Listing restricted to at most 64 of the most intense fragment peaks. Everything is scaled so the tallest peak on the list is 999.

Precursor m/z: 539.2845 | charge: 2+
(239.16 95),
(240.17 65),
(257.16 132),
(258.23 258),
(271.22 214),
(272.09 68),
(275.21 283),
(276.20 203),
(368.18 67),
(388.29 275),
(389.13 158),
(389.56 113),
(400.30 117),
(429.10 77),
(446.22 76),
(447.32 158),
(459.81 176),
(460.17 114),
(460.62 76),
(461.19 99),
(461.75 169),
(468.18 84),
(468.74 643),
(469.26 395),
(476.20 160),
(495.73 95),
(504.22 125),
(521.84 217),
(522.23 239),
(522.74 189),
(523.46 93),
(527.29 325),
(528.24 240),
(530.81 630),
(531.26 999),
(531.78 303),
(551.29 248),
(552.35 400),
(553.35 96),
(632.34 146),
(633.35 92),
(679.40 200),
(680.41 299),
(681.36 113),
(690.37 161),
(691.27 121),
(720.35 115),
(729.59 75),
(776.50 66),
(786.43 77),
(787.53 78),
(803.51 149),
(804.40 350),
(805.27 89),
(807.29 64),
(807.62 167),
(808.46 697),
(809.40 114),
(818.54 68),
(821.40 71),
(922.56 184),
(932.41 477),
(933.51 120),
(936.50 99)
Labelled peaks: [(257.16, "y(2)-H2O"), (271.22, "b(3)"), (275.21, "y(2)"), (388.29, "y(3)"), (468.74, "y(7)^2"), (527.29, "b(5)"), (531.26, "parent-NH3^2"), (551.29, "y(4)"), (679.40, "y(5)"), (690.37, "b(6)"), (786.43, "b(7)-NH3"), (803.51, "b(7)")]
Likeliest peptide: AAQQQYLQK 99%
Theoretical neutral mass: 1076.5615 Da
Precursor mass error: -6.5 ppm
Protein: Eukaryotic translation initiation factor 3 subunit H (AB1Y20_008616, A0AB34IRS1)
Protein positions: 254-262
Order taken from the database: Q8-K9

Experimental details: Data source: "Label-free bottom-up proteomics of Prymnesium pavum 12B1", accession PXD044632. The sample was prepared from Prymnesium parvum. Experimental condition: strain: 12B1; material: lyophilized cell pellet; extract: tryptic peptides (urea/SDS lysate). Digestion protease: trypsin. Mass spectrometer: Orbitrap Fusion. Fragmentation method: CID. Low-resolution MS/MS; allow 0.5 m/z on fragment masses.